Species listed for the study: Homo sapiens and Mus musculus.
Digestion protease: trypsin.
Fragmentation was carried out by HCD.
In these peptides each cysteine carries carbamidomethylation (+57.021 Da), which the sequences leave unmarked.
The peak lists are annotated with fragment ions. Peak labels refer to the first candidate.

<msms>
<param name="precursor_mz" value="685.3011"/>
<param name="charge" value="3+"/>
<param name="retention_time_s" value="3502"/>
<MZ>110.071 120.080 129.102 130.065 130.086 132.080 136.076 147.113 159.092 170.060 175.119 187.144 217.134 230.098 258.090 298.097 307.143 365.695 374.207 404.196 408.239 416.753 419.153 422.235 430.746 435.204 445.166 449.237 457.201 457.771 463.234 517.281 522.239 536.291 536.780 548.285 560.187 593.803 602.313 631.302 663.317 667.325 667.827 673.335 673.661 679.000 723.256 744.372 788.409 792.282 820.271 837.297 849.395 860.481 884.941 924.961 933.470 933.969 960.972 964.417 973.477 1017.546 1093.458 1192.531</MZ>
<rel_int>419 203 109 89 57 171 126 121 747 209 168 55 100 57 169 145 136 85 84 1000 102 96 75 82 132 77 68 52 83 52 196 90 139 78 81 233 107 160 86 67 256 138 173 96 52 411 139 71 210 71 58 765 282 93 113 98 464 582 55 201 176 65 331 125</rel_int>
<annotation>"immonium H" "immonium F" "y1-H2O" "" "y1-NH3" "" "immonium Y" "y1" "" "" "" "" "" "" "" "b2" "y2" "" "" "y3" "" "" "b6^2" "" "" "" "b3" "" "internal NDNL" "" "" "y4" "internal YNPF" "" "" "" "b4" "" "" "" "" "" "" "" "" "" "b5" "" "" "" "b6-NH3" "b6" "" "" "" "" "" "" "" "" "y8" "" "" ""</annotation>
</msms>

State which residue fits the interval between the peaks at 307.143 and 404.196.
The gap comes to 97.053. The residue that fits is proline (P), residue mass 97.053.

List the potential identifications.
CHFDYNPFNDNLIPCK
Conf.: 99%
Looks chimeric with: WPIRHGIVEDWDLMER (3+), giving y1 175.119, y3 435.204, y4 548.285, y5 663.317, y6 849.395, y7 964.417, y8 1093.458, y9 1192.531